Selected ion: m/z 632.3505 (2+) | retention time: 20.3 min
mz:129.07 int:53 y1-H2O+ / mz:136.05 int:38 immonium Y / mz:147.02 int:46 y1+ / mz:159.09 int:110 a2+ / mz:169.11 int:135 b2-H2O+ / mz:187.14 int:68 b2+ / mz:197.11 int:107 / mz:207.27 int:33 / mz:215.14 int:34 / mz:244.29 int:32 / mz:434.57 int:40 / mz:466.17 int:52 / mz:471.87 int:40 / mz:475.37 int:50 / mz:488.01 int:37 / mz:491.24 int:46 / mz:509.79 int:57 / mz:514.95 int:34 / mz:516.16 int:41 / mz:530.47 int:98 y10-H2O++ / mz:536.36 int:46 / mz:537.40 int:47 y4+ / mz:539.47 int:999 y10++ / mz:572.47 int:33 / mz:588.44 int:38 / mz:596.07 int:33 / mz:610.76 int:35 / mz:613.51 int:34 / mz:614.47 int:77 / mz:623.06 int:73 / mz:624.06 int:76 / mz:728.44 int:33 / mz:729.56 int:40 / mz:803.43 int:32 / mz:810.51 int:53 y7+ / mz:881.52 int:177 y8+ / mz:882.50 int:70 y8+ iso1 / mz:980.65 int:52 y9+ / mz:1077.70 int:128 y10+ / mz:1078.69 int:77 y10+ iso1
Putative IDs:
* SVPVASADYVKK - 99%
Modifications: none
Theoretical neutral mass: 1262.6871 Da
Precursor mass error: -0.5 ppm
Intensity explained: 65%
Bond coverage: 6 of 11
Measured neutral mass: 1262.686 Da
Termini: one end was not made by the enzyme

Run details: Experimental condition: organism: Ruminiclostridium cellulolyticum + Desulfovibrio vulgaris + Methanospirillum hungatei + Methanosaeta concilii; strain: H10 + Hildenborough + JF-1 + GP6; material: cells (quad-culture cell pellet); medium: modified VM medium with 10 g/L cellulose. Cleaved with trypsin. Note that the data were acquired on LTQ Orbitrap Elite with HCD fragmentation. MS2 resolution: low (0.5 m/z tolerance).